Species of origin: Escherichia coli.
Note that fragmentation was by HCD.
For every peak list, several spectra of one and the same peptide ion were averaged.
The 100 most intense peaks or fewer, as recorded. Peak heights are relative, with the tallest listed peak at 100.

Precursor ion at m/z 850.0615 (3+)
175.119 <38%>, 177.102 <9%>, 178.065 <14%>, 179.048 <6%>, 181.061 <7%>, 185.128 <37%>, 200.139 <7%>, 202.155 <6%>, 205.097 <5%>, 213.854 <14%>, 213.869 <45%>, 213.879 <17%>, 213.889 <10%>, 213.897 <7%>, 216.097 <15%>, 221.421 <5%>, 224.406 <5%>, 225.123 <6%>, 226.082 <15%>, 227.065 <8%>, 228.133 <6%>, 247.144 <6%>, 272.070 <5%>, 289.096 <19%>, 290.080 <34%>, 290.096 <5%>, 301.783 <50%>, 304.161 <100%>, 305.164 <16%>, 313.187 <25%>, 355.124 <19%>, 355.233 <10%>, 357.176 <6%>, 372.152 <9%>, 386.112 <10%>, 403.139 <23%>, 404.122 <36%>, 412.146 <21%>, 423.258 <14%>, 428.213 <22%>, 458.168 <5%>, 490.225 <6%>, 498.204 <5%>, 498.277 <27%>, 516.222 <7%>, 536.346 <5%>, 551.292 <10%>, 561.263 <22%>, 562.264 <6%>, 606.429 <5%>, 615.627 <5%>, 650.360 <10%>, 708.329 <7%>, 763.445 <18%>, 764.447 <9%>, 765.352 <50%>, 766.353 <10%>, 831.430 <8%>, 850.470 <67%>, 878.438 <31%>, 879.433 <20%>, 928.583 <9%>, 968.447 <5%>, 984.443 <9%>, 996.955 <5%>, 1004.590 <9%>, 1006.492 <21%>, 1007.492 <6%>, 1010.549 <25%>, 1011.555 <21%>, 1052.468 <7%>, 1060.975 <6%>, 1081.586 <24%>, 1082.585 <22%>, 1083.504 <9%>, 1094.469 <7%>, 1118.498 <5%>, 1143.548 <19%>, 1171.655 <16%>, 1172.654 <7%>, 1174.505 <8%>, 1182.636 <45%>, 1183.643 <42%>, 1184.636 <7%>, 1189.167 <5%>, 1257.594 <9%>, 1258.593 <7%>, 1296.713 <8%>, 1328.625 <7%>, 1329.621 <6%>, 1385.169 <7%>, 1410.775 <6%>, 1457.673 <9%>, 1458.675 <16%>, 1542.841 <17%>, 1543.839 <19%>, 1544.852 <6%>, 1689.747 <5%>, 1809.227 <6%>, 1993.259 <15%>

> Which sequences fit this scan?
ALQDQGYDTVEANHQLGFAADER, very strong

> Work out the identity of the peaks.
* 175.119 = y1+
* 185.128 = b2+
* 304.161 = y2+
* 305.164 = y2+ isotope
* 313.187 = b3+
* 357.176 = int LQD
* 372.152 = int QDQ
* 428.213 = b4+
* 490.225 = y4+
* 561.263 = y5+
* 562.264 = y5+ isotope
* 708.329 = y6+
* 765.352 = y7+
* 766.353 = y7+ isotope
* 878.438 = y8+
* 879.433 = y8+ isotope
* 968.447 = y17++
* 996.955 = y18++
* 1006.492 = y9+
* 1007.492 = y9+ isotope
* 1052.468 = y19-NH3++
* 1060.975 = y19++
* 1118.498 = y20++
* 1143.548 = y10+
* 1257.594 = y11+
* 1258.593 = y11+ isotope
* 1328.625 = y12+
* 1329.621 = y12+ isotope
* 1457.673 = y13+

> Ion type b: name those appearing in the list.
b2, b3 and b4.

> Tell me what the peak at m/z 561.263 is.
The ion at m/z 561.263 is y5+, corresponding to the last 5 residues (AADER), charge 1+.

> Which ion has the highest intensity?
The signal at m/z 304.161 corresponds to y2+, namely the last 2 residues (ER), charge 1+.